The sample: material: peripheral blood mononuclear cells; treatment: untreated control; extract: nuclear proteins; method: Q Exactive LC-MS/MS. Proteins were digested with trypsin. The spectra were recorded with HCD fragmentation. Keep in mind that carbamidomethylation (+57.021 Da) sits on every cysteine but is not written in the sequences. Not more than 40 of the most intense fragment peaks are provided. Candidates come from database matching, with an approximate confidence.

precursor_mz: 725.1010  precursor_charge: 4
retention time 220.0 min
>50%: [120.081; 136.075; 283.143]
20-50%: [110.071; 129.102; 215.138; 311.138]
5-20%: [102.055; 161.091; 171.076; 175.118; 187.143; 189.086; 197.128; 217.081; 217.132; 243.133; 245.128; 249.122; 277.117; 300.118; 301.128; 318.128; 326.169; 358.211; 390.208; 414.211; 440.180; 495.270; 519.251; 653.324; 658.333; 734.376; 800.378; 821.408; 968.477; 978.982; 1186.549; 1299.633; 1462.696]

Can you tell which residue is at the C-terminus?
Arginine [R].

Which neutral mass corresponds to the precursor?
Subtract 1.00728 from the m/z and multiply the result by 4: 2896.375 Da.

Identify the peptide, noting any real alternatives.
YFEITSEAPFLHYLSMFSSKESQR
Reliability: almost certain

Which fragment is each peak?
102.055	Imm-E
110.071	Imm-H
120.081	Imm-F
136.075	Imm-Y
161.091	int TS-CO
171.076	int TS-H2O
175.118	y1
187.143	int IT-CO
189.086	int TS
197.128	int IT-H2O
215.138	int IT
217.081	int SE
217.132	int PF-CO
243.133	int EI
245.128	int PF
249.122	int FE-CO
277.117	int FE
283.143	a2
300.118	int TSE-H2O
301.128	int HY
311.138	b2
318.128	int TSE
358.211	int PFL
390.208	y3
414.211	int LHY
440.180	b3
495.270	int PFLH
519.251	y4
658.333	int PFLHY
734.376	y6
800.378	y13++
821.408	y7
968.477	y8
978.982	y16++
1186.549	y10
1299.633	y11
1462.696	y12

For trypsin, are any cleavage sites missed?
Cleavage was missed after K20, for a total of 1.

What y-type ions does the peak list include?
y1, y3, y4, y6, y7, y8, y10, y11, y12, y13 and y16.

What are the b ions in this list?
b2 and b3.

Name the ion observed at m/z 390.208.
The peak at m/z 390.208 comes from y3, that is, the last 3 residues (SQR), charge 1+.